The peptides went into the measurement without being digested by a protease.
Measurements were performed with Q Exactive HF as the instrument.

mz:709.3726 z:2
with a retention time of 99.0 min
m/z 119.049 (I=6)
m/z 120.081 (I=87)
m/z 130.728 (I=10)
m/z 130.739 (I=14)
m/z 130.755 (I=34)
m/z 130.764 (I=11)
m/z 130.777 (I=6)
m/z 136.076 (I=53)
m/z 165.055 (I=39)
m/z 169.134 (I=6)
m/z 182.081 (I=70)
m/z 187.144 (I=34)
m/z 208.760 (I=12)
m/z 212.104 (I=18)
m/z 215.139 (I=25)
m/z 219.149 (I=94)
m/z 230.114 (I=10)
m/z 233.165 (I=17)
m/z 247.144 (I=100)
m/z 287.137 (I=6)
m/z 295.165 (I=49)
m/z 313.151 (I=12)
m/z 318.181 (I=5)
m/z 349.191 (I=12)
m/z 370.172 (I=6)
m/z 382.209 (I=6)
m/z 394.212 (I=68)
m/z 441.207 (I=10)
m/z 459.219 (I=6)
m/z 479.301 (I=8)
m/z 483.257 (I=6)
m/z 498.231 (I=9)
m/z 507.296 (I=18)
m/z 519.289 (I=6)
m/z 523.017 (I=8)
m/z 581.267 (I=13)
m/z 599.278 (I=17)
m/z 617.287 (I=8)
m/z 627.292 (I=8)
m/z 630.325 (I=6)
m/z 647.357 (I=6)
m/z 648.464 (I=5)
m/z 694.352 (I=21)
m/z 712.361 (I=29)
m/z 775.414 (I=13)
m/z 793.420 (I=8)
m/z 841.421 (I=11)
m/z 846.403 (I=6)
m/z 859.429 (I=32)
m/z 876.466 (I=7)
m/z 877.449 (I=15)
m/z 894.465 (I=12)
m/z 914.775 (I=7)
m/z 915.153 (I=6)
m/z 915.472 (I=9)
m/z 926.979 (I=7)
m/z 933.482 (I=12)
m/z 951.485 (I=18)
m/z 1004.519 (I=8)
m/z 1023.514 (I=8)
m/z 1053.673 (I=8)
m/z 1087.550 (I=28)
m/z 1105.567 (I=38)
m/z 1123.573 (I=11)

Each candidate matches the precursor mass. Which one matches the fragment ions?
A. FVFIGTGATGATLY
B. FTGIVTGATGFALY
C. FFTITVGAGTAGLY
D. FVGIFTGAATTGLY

Answer: A, FVFIGTGATGATLY.

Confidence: 99%
Fragment ions: 120.081 F immonium, 136.076 Y immonium, 182.081 y1, 187.144 int. TL-CO, 212.104 int. TGA-H2O, 215.139 int. TL, 219.149 a2, 230.114 int. TGA, 247.144 b2, 287.137 int. GTGA, 295.165 y2, 318.181 int. FIG, 394.212 b3, 479.301 a4, 507.296 b4, 647.357 b6-H2O, 775.414 b8-H2O, 793.420 b8, 876.466 b9-H2O, 894.465 b9, 933.482 b10-H2O, 951.485 b10, 1004.519 b11-H2O, 1105.567 b12-H2O, 1123.573 b12